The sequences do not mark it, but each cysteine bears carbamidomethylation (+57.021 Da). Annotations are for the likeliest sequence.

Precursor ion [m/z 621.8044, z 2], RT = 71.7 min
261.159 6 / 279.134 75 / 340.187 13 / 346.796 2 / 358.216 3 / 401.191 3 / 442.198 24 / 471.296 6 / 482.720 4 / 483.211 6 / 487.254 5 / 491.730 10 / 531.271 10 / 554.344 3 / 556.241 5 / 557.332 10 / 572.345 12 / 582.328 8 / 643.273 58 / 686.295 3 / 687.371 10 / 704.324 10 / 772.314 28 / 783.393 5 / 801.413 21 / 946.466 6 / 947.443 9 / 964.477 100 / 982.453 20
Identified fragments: 261.159 (b2), 279.134 (y2), 340.187 (int. PLE), 358.216 (b3), 442.198 (y3), 471.296 (b4), 556.241 (y4), 582.328 (b5-H2O), 643.273 (y5), 687.371 (b6), 704.324 (int. PLESNY), 772.314 (y6), 801.413 (b7), 946.466 (b8-H2O), 947.443 (b8-NH3), 964.477 (b8), 982.453 (y8)
Peptide matches: {"FLPLESNYPY": 0.99}
Mods: none | Calculated mass: 1241.5968 Da | Matched intensity: 84% | Bonds covered: 7 of 9 | Species: Plasmodium falciparum | Observed mass: 1241.594 Da

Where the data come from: Sample origin: Plasmodium falciparum 3D7. Protein cleavage by trypsin. How were the spectra acquired? On Orbitrap Fusion Lumos, using CID.